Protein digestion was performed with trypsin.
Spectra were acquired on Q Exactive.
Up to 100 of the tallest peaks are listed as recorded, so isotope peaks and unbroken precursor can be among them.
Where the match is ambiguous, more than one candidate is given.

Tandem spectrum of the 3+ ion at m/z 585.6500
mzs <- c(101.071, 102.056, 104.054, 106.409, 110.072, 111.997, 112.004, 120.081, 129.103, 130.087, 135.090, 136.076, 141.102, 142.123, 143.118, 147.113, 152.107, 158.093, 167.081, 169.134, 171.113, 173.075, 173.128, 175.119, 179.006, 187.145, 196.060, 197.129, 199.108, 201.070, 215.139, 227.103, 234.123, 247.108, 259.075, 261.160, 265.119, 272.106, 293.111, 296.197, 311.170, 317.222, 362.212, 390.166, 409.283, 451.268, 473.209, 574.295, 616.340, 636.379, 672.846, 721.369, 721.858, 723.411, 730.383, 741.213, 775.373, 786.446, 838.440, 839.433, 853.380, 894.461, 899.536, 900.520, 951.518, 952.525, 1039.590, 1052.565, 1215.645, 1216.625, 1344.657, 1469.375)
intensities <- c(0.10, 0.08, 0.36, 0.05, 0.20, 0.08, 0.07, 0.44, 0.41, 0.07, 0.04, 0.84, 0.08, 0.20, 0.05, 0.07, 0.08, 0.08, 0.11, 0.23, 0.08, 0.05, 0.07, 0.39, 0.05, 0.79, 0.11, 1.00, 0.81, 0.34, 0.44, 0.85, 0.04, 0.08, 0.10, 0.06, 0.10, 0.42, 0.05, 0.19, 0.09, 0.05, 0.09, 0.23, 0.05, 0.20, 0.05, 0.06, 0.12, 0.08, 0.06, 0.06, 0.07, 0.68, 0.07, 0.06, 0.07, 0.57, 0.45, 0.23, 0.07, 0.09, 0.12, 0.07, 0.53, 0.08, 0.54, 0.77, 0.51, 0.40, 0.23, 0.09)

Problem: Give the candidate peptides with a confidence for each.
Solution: ITVPEYTLDSK(+57.02)YLR
How sure: 0.90

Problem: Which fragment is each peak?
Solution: 175.119 = y1, 451.268 = y3, 636.379 = y4, 723.411 = y5, 362.212 = y5^2, 838.440 = y6, 951.518 = y7, 1052.565 = y8, 1215.645 = y9, 1344.657 = y10, 672.846 = y10^2, 721.369 = y11^2, 215.139 = b2, 158.093 = y1-NH3, 197.129 = b2-H2O, 296.197 = b3-H2O, 187.145 = a2, 199.108 = int(PE-CO), 227.103 = int(PE), 247.108 = int(YT-H2O), 265.119 = int(YT), 293.111 = int(EY), 390.166 = int(PEY), 102.056 = immonium E, 136.076 = immonium Y, 952.525 = y7 isotope

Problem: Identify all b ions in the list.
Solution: b2.

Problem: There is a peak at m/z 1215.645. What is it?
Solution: Assignment for m/z 1215.645: y9, i.e. the last 9 residues (YTLDSKYLR), charge 1+.

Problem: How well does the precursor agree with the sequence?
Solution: Since the calculated m/z is 585.6490, the error works out to +1.8 ppm.

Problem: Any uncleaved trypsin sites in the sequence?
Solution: There are none.